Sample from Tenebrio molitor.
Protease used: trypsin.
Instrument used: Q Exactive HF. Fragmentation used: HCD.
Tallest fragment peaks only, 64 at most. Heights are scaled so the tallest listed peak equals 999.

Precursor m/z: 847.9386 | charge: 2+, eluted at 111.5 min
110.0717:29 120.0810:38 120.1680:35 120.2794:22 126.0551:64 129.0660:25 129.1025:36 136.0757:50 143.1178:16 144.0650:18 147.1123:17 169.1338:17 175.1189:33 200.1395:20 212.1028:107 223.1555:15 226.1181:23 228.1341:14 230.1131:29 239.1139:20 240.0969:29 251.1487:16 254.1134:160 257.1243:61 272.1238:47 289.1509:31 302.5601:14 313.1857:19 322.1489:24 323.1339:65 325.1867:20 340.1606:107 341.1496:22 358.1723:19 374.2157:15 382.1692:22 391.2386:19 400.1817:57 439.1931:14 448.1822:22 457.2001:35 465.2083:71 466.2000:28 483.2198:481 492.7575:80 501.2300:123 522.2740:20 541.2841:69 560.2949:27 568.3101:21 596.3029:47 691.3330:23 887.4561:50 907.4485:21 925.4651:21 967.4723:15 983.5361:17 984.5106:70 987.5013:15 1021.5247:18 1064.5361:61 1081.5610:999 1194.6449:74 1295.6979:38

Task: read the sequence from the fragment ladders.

In neutral form, the 2+ precursor at m/z 847.9386 has a mass of 1693.863 Da.

y-ion ladder, read starting at the C-terminus, from H2O plus a proton (19.018):
y1 175.1189: +156.1011 = R
y3 374.2157: +199.0968 = possibly A + Q
y4 560.2949: +186.0792 = W
y5 691.3330: +131.0381 = M
y7 887.4561: +196.1231 = possibly P + V
y8 984.5106: +97.0545 = P
y9 1081.5610: +97.0504 = P
y10 1194.6449: +113.0839 = L/I
y11 1295.6979: +101.0530 = T
Interval from the last y ion to the full peptide (MH+): 399.17 = residues left unassigned

b fragments, read from the N-terminus, starting with one proton (1.007):
b1 144.0650: +143.0577 = T with the terminal +42.01
b2 272.1238: +128.0588 = Q
b3 400.1817: +128.0579 = Q
b4 501.2300: +101.0483 = T

What the steps support is [+42.0106]-TQQTLPP{196.1231}MW{199.0968}R; they leave the rest open. I and L are not distinguished.

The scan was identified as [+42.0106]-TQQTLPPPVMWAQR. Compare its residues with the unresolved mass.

PV accounts for the 196.1231 gap (calc. 196.121).
AQ accounts for the 199.0968 gap (calc. 199.096).
Calculated mass 1693.861 Da; observed 1693.863 Da.

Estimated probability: 0.99
Annotation: {"175.1189": "y1", "374.2157": "y3", "560.2949": "y4", "691.3330": "y5", "887.4561": "y7", "984.5106": "y8", "492.7575": "y8++", "1081.5610": "y9", "541.2841": "y9++", "1194.6449": "y10", "1295.6979": "y11", "144.0650": "b1", "272.1238": "b2", "400.1817": "b3", "501.2300": "b4", "1064.5361": "y9-NH3", "254.1134": "b2-H2O", "382.1692": "b3-H2O", "483.2198": "b4-H2O", "596.3029": "b5-H2O", "212.1028": "internal QT-H2O", "230.1131": "internal QT", "257.1243": "internal QQ", "340.1606": "internal QQT-H2O", "358.1723": "internal QQT", "522.2740": "internal PPPVM"}